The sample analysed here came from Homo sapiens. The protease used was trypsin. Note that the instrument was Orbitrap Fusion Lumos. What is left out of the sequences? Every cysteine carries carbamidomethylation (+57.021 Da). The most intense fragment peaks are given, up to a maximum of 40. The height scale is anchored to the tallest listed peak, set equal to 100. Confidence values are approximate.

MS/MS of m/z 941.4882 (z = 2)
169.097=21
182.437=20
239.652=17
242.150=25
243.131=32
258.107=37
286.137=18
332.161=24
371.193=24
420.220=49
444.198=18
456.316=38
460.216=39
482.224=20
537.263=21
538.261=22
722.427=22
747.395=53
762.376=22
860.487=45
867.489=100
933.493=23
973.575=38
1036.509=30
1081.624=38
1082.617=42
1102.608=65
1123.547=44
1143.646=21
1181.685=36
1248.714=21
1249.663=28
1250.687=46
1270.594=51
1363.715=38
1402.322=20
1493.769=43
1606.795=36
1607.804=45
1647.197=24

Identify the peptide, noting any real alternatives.
FKNENFEIIIVDTSGR, confident, 99%

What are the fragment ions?
y4	420.220
y7 +IVD	747.395
y8 +I	860.487
y9 +I	973.575
y10 +E	1102.608
y11 +F	1249.663
y12 +N	1363.715
y14 +NE	1606.795
y14 iso1	1607.804
Probably mixed in: LEQELFSGGNTGINFEK [z=2] - b2 243.131, b3 371.193, y4 537.263, y10 1036.509, y12 1270.594